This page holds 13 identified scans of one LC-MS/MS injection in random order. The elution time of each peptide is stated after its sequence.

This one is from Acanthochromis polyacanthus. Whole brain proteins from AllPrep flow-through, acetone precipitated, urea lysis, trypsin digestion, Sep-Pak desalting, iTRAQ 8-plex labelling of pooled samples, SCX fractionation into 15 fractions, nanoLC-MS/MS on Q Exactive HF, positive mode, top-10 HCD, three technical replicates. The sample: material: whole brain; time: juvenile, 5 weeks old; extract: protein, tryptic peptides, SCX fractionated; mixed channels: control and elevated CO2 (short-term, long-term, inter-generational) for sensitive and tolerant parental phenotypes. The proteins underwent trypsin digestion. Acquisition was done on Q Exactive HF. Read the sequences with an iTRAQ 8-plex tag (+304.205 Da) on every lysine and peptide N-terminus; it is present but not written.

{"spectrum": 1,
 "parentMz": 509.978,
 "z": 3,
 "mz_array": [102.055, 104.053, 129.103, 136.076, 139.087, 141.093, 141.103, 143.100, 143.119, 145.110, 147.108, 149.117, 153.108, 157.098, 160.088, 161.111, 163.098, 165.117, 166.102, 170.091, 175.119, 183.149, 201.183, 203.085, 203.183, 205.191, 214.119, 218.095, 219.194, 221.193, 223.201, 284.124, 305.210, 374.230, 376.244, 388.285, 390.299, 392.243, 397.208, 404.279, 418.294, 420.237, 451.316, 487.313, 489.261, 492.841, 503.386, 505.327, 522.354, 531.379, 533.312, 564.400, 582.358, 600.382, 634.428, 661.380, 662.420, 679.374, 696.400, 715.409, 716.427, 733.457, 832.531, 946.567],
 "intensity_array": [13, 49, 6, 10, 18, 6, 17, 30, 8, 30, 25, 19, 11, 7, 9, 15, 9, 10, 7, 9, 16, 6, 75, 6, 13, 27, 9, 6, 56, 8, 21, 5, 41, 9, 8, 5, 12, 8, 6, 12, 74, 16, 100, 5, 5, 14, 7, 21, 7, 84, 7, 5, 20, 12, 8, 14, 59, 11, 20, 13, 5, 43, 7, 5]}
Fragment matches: y1 (451.316) | b2 (531.379) | b1 (418.294) | b3 (662.420) | imm M (104.053) | b4 (733.457) | tag ion (305.210) | y2 (582.358) | y3 (696.400) | a1 (390.299) | y3-NH3 (679.374) | VN internal (214.119) | a3 (634.428) | b5 (832.531) | a2 (503.386) | MA internal (203.085) | b6 (946.567)
Best hit: ILMAVNMK (99%)
tR = 30.0 min

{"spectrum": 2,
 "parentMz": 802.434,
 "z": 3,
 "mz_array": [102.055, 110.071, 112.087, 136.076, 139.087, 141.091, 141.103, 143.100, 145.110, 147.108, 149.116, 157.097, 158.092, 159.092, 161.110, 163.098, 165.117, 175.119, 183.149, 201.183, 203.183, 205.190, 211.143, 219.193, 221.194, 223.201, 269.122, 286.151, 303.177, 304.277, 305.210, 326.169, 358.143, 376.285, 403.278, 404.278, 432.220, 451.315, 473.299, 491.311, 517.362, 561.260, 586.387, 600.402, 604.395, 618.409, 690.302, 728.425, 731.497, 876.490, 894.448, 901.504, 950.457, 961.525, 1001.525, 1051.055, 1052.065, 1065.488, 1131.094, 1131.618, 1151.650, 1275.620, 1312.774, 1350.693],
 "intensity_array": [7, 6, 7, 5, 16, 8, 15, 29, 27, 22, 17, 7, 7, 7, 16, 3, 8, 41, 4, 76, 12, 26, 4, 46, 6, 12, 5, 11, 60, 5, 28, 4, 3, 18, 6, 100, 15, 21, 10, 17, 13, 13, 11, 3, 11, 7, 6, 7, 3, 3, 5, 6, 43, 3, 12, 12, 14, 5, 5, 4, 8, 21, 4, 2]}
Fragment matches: b1 (404.278) | y2 (303.177) | y7 (950.457) | y1 (175.119) | tag ion (305.210) | y10 (1275.620) | a1 (376.285) | y3 (432.220) | b15^2 (1052.065) | y4 (561.260) | b2 (517.362) | y16^2 (1001.525) | y2-NH3 (286.151) | b10^2 (728.425) | imm E (102.055) | imm R-NH3 (112.087) | b3 (618.409) | y1-NH3 (158.092) | y5 (690.302) | y14^2 (894.448) | y8 (1065.488) | PL-CO internal (183.149) | PLD internal (326.169) | PL internal (211.143) | b3-H2O (600.402) | b4 (731.497)
Best hit: VLTLNERPLDFLEEEQR (99%)
tR = 34.8 min

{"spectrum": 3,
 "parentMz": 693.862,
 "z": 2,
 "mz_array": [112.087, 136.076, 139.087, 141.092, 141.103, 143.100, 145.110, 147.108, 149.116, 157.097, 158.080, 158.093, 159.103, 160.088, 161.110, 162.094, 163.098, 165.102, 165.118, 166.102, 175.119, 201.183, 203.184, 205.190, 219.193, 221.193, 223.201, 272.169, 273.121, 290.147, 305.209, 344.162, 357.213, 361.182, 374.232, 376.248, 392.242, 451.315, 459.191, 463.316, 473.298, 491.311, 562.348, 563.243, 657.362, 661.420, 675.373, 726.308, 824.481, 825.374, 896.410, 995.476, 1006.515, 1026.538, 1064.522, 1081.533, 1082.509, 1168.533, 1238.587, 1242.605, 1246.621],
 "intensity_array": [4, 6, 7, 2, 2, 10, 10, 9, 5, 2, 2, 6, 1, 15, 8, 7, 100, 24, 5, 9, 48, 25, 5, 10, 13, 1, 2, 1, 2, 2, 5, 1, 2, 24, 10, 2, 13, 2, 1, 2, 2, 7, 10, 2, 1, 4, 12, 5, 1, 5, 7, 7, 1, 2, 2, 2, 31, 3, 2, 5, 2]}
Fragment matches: y1 (175.119) | y3 (361.182) | b1 (392.242) | b3 (562.348) | y8 (896.410) | b2 (491.311) | y9 (995.476) | imm Y (136.076) | y1-NH3 (158.093) | y7 (825.374) | y6 (726.308) | imm R-NH3 (112.087) | b4 (661.420) | y5 (563.243) | y2-NH3 (273.121) | b2-H2O (473.298) | y2 (290.147) | a2 (463.316) | b7 (1026.538) | b5 (824.481)
Best hit: SVAVYSDADR (99%)
tR = 15.7 min

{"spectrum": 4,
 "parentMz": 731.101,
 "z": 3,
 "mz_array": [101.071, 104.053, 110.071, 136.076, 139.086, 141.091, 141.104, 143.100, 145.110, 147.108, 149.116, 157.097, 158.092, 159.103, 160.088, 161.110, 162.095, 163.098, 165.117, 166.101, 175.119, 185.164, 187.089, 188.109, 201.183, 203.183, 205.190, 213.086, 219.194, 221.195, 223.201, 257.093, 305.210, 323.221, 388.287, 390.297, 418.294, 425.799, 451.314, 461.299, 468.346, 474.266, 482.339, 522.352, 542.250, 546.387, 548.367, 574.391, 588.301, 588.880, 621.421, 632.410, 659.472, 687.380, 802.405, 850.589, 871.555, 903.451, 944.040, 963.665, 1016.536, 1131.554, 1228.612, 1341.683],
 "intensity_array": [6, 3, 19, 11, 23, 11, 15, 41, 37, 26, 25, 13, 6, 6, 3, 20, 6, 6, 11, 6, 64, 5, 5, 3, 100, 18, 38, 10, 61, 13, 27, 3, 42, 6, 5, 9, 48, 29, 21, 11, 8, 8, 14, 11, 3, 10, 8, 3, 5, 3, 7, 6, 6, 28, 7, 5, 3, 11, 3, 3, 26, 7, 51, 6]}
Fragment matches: y1 (175.119) | y11 (1228.612) | b1 (418.294) | tag ion (305.210) | b2^2 (425.799) | y6 (687.380) | y9 (1016.536) | b3^2 (482.339) | y8 (903.451) | b4-NH3^2 (522.352) | a1 (390.297) | y4 (474.266) | y7 (802.405) | y10 (1131.554) | y1-NH3 (158.092) | y12 (1341.683) | b2 (850.589) | y5 (588.301) | b3 (963.665)
Best hit: IKIPDLTDVNAIDR (99%)
tR = 29.8 min

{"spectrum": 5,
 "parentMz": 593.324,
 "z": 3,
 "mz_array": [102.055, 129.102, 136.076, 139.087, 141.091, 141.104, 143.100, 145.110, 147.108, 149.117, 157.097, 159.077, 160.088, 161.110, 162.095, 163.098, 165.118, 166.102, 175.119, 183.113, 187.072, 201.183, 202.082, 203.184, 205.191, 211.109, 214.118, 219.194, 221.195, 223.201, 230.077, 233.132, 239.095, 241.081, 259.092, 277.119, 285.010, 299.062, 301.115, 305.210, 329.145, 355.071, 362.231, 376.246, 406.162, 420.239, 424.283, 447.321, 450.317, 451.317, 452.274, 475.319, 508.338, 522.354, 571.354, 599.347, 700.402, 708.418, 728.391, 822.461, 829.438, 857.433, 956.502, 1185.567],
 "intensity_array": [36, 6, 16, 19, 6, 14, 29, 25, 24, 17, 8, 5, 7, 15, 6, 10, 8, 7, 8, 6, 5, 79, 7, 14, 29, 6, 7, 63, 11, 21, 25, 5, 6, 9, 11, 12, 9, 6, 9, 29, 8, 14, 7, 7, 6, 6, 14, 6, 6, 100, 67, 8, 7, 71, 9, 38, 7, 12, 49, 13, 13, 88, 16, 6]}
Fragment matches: y1 (451.317) | b4 (857.433) | y2 (522.354) | b3 (728.391) | b2 (599.347) | imm E (102.055) | tag ion (305.210) | ND internal (230.077) | b5 (956.502) | a1 (424.283) | a4 (829.438) | y5 (822.461) | FE internal (277.119) | y4 (708.418) | EE internal (259.092) | NDA internal (301.115) | a2 (571.354) | EE-H2O internal (241.081) | VND internal (329.145) | VN internal (214.118) | ND-CO internal (202.082) | a3 (700.402) | b7 (1185.567) | FEE internal (406.162) | DA internal (187.072) | DA-CO internal (159.077)
Best hit: FFEEVNDAAK (99%)
tR = 27.7 min

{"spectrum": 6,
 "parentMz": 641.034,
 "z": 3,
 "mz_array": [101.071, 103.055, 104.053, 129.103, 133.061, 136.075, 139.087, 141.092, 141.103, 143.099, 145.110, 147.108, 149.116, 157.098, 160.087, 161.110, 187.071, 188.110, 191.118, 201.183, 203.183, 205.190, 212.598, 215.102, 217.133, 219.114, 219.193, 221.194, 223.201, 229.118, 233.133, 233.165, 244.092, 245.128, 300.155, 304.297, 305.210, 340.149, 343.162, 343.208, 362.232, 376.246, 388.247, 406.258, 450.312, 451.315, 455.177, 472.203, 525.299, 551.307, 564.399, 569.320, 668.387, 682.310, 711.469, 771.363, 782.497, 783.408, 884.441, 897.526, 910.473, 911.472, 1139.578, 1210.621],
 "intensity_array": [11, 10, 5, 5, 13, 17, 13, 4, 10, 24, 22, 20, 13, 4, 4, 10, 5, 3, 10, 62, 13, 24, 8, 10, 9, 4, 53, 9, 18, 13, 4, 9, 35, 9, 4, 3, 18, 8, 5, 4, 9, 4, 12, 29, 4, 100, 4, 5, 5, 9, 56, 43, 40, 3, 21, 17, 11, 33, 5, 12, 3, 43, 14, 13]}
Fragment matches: y1 (451.315) | y2 (564.399) | b2 (569.320) | b5 (911.472) | b3 (668.387) | DQ internal (244.092) | b4 (783.408) | b1 (406.258) | y3 (711.469) | tag ion (305.210) | imm Y (136.075) | b7 (1139.578) | LD internal (229.118) | b8 (1210.621) | y5 (897.526) | imm Q (101.071) | y4 (782.497) | VD internal (215.102) | b2-H2O (551.307) | VDQ internal (343.162) | DQLD internal (472.203) | DA internal (187.071) | LDA internal (300.155)
Best hit: TYVDQLDAFLK (99%)
tR = 35.0 min

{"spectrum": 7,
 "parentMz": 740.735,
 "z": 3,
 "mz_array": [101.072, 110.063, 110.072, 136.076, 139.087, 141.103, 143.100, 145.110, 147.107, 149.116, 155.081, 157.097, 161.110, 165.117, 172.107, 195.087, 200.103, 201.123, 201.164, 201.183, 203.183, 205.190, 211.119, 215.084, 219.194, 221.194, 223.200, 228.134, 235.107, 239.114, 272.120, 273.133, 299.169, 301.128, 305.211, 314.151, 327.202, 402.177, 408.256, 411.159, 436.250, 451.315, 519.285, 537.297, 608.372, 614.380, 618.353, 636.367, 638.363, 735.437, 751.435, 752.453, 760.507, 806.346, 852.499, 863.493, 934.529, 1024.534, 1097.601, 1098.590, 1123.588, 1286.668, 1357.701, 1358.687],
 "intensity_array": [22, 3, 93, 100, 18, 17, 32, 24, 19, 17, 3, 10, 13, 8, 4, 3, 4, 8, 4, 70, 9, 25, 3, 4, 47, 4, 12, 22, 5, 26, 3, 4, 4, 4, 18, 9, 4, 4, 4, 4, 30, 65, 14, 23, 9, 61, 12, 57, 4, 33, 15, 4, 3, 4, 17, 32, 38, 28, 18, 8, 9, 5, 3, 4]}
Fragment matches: imm Y (136.076) | imm H (110.072) | y1 (451.315) | y2 (614.380) | b3 (636.367) | b6 (934.529) | b4 (735.437) | b5 (863.493) | b1 (436.250) | y6 (1024.534) | TH internal (239.114) | b2 (537.297) | imm Q (101.072) | VQ internal (228.134) | tag ion (305.211) | b7 (1097.601) | y4 (852.499) | y3 (751.435) | b2-H2O (519.285) | b3-H2O (618.353) | VG internal (157.097) | a3 (608.372) | y7 (1123.588) | TV internal (201.123) | y8 (1286.668) | AY internal (235.107) | VQA internal (299.169) | HY internal (301.128) | a1 (408.256) | QA internal (200.103) | GDTH internal (411.159) | VVQ internal (327.202) | HY-CO internal (273.133) | THY internal (402.177) | QA-CO internal (172.107) | y9 (1357.701) | TH-CO internal (211.119)
Best hit: MTVVQAYVGDTHYK (99%)
tR = 27.2 min

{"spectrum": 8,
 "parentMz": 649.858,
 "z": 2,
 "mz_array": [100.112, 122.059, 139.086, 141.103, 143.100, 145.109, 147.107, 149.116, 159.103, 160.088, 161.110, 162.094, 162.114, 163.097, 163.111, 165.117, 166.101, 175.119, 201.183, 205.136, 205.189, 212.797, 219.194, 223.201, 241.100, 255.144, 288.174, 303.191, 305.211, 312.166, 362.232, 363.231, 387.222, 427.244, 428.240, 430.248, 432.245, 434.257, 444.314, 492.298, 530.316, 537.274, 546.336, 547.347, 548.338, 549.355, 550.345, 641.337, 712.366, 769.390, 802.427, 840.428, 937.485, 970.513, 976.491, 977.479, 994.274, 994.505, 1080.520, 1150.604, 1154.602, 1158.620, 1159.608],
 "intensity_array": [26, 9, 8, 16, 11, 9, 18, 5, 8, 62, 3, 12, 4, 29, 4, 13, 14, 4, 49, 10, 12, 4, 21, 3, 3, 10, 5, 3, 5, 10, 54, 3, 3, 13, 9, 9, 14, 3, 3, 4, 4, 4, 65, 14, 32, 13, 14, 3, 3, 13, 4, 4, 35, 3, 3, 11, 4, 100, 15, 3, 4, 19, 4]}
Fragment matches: b1 (362.232) | y11 (937.485) | y9 (769.390) | y3-NH3 (312.166) | y2-NH3 (255.144) | tag ion (305.211) | b3 (530.316) | y10 (840.428) | y1 (175.119) | b7 (802.427) | y6-NH3 (537.274) | y8 (712.366) | y7 (641.337) | b9 (970.513)
Best hit: GPAGASGPAGPR (99%)
tR = 9.2 min

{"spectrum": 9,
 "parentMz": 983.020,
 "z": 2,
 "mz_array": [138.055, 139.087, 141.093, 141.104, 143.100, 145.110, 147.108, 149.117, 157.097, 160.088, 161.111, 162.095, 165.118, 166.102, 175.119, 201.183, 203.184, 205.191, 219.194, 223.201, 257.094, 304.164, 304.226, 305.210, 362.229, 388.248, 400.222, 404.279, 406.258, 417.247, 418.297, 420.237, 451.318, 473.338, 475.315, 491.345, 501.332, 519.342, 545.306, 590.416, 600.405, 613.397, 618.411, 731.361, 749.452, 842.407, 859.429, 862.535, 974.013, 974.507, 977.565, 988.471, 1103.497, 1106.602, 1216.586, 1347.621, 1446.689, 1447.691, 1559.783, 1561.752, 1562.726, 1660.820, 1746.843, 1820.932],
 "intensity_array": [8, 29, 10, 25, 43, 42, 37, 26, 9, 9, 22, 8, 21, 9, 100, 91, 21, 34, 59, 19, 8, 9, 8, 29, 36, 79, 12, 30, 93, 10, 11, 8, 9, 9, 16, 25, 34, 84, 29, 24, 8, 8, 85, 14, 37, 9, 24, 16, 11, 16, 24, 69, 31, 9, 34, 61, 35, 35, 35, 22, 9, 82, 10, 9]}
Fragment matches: y1 (175.119) | b1 (406.258) | b3 (618.411) | b2 (519.342) | y8 (988.471) | y11 (1347.621) | b4 (749.452) | y12 iso1 (1447.691) | y13 (1559.783) | y12 (1446.689) | y10 (1216.586) | b2-H2O (501.332) | y9 (1103.497) | y4 (545.306) | tag ion (305.210) | a2 (491.345) | a3 (590.416) | b6 (977.565) | y7 (859.429) | b5 (862.535) | p-NH3^2 (974.507) | y6 (731.361) | y3-NH3 (400.222) | p-H2O^2 (974.013) | y3 (417.247) | b7 (1106.602) | y7-NH3 (842.407) | y2 (304.164) | b3-H2O (600.405)
Best hit: TLVMLDEQGEQLER (99%)
tR = 29.6 min

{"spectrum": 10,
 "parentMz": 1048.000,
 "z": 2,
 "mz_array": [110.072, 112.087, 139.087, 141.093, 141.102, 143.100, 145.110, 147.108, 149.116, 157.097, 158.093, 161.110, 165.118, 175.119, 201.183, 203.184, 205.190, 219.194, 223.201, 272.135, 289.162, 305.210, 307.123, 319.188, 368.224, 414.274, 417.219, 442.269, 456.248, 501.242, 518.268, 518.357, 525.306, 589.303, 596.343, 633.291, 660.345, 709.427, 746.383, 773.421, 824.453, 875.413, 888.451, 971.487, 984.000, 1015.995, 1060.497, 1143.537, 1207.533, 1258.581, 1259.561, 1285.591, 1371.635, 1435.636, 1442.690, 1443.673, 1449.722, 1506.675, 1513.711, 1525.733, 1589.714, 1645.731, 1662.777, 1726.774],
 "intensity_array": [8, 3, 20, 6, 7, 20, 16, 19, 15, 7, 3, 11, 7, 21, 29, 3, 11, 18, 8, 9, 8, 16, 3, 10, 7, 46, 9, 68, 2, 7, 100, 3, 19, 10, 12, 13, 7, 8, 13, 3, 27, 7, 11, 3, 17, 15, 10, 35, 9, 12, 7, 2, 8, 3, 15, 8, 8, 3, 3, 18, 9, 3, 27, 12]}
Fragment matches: y4 (518.268) | b1 (442.269) | a1 (414.274) | y10-CH4SO (1143.537) | b5-CH4SO (824.453) | y1 (175.119) | b2-CH4SO (525.306) | tag ion (305.210) | p-CH4SO^2 (1015.995) | y5 (633.291) | y6 (746.383) | b3-CH4SO (596.343) | b5 (888.451) | b2 (589.303) | y9 (1060.497) | y3 (417.219) | y10 (1207.533) | y14-CH4SO (1589.714) | y2-NH3 (272.135) | imm H (110.072) | y2 (289.162) | y12-CH4SO (1371.635) | b4-CH4SO (709.427) | y4-NH3 (501.242) | b3 (660.345) | y7 (875.413) | b4 (773.421) | imm R-NH3 (112.087) | b11-CH4SO (1513.711) | y13 (1506.675) | b6-CH4SO (971.487) | y1-NH3 (158.093) | y12 (1435.636)
Best hit: HM[Oxidation]ALDM[Oxidation]GQEIDTQNR (99%)
tR = 12.4 min

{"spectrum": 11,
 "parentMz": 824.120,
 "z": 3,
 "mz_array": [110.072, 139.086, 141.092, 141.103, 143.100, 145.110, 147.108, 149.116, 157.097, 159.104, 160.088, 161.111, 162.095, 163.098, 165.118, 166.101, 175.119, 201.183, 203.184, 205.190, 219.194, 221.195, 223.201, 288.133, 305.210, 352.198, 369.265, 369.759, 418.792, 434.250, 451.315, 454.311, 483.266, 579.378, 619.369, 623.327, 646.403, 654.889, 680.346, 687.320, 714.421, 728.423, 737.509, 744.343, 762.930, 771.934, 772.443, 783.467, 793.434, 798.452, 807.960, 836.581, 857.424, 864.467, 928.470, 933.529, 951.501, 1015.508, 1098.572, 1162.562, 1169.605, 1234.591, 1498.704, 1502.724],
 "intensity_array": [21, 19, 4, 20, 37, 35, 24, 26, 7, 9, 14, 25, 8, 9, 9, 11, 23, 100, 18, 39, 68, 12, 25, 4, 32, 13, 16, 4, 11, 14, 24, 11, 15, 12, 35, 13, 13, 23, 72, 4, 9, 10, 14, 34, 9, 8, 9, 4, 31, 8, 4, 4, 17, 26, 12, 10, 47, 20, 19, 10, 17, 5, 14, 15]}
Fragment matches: y8-CH4SO (680.346) | y11-CH4SO (951.501) | b6^2 (619.369) | y8 (744.343) | tag ion (305.210) | y10-CH4SO (864.467) | b7^2 (654.889) | y1 (175.119) | y11 (1015.508) | y12-CH4SO (1098.572) | y9 (857.424) | y13-CH4SO (1169.605) | b1^2 (369.265) | y5 (483.266) | b1 (737.509) | y3-NH3 (352.198) | y7-CH4SO (623.327) | y10 (928.470) | b3^2 (454.311) | b2^2 (418.792) | b8^2 (728.423) | y12 (1162.562) | b9-H2O^2 (762.930) | b9^2 iso1 (772.443) | b9^2 (771.934) | b10-H2O^2 (798.452) | b2 (836.581) | y7 (687.320)
Best hit: KVATNDAFSAIGGM[Oxidation]GGPPR (90%)
tR = 21.6 min

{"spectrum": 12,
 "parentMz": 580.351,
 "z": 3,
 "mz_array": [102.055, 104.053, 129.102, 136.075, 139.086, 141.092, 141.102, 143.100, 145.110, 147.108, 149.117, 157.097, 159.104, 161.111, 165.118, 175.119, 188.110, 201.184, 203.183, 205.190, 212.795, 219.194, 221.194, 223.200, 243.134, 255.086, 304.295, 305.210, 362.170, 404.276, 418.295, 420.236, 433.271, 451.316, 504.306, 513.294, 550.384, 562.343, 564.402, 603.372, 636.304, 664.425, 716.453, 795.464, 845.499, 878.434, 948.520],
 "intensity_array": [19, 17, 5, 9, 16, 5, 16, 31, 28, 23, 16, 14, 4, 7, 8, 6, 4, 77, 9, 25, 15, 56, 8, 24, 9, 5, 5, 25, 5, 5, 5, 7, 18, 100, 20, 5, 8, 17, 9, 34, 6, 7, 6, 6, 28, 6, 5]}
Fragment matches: y1 (451.316) | b3 (603.372) | b5 (845.499) | tag ion (305.210) | b2 (504.306) | imm E (102.055) | b1 (433.271) | imm M (104.053) | y2 (550.384) | y3 (664.425) | b4 (716.453) | y4 (795.464)
Best hit: QAVIEVMNVK (99%)
tR = 27.1 min

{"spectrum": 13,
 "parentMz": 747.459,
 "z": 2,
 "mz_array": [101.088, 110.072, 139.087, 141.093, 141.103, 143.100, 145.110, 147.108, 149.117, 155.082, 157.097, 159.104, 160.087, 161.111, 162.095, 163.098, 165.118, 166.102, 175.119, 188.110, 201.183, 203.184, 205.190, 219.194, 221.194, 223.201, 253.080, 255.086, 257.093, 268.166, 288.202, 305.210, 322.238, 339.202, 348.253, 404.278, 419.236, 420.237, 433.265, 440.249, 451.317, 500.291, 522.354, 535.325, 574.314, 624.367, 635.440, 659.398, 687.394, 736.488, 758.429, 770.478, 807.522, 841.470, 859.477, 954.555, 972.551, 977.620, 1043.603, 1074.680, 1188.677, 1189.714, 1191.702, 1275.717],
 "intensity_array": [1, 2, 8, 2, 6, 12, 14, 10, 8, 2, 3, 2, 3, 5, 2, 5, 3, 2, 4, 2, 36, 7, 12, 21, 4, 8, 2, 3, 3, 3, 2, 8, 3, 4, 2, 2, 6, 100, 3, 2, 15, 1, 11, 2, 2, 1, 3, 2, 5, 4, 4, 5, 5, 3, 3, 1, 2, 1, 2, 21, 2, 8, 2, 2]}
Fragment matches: b1 (420.237) | y8 (1074.680) | y1 (451.317) | y2 (522.354) | tag ion (305.210) | b4 (687.394) | y5 (807.522) | b5 (758.429) | y4 (736.488) | PGLA internal (339.202) | y3 (635.440) | PGL internal (268.166) | b6-H2O (841.470) | b6 (859.477) | b3 (574.314) | b8 (1043.603) | PG internal (155.082) | b7 (972.551) | a4 (659.398) | PGLAT internal (440.249) | b7-H2O (954.555) | y7 (977.620)
Best hit: DPGLATIAK (99%)
tR = 20.9 min